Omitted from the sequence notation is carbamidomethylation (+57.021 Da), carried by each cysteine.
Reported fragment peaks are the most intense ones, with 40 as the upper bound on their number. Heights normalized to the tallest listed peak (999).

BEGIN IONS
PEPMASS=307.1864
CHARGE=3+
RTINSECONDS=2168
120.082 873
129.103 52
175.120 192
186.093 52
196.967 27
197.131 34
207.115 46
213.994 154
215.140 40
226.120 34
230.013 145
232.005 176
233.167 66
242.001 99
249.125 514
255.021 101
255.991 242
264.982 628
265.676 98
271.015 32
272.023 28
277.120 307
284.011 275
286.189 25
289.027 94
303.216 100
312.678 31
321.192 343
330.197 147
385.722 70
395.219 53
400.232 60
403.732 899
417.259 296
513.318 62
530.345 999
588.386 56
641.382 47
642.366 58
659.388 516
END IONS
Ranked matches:
  IFELNKR	99%
Calculated monoisotopic mass: 918.5287 Da; Precursor mass error: +9.4 ppm; Share of listed intensity explained: 70%; Protein: LIM domain-binding protein 1 (LDB1, Q86U70); Measured neutral mass: 918.537 Da; Residues whose order the peaks leave open: none
Fragment assignments:
- 120.082: imm. F
- 175.120: y1
- 233.167: a2
- 249.125: internal FE-CO
- 265.676: y4²⁺
- 277.120: internal FE
- 286.189: y2-NH3
- 303.216: y2
- 321.192: y5-H2O²⁺
- 330.197: y5²⁺
- 395.219: y6-NH3²⁺
- 400.232: y3-NH3
- 403.732: y6²⁺
- 417.259: y3
- 513.318: y4-NH3
- 530.345: y4
- 641.382: y5-H2O
- 642.366: y5-NH3
- 659.388: y5

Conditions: Species: Homo sapiens. enzyme=trypsin. The spectra were recorded with HCD fragmentation.